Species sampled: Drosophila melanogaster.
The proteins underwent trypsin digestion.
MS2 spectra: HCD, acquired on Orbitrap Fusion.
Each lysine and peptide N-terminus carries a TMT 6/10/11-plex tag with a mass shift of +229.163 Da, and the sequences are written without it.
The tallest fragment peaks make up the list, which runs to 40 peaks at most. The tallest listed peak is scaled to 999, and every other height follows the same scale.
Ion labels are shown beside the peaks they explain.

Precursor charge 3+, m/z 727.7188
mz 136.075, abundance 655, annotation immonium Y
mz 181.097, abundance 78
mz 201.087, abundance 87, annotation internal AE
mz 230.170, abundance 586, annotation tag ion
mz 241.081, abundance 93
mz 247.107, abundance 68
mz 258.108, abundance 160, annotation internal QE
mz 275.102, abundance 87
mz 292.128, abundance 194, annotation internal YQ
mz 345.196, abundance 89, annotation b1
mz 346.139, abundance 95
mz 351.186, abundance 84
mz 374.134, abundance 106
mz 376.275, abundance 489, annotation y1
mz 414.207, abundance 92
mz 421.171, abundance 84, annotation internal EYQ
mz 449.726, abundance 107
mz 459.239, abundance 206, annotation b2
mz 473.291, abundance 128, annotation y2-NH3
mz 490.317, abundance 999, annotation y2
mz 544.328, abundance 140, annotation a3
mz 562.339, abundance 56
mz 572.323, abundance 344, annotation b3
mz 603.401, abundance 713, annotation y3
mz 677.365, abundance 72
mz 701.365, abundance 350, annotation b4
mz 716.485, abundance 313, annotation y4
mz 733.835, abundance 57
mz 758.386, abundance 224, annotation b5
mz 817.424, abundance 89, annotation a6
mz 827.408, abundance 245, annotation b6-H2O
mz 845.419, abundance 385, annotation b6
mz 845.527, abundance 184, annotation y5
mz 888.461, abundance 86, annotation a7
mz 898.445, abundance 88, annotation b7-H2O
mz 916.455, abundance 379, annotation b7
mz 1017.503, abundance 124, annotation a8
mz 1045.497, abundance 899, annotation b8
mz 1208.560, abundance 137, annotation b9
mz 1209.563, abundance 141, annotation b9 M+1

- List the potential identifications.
  * DNIEGSAEYQELLNK (confident, 99%)

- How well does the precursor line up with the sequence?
  The deviation from the calculated m/z of 727.7195 is -1.0 ppm.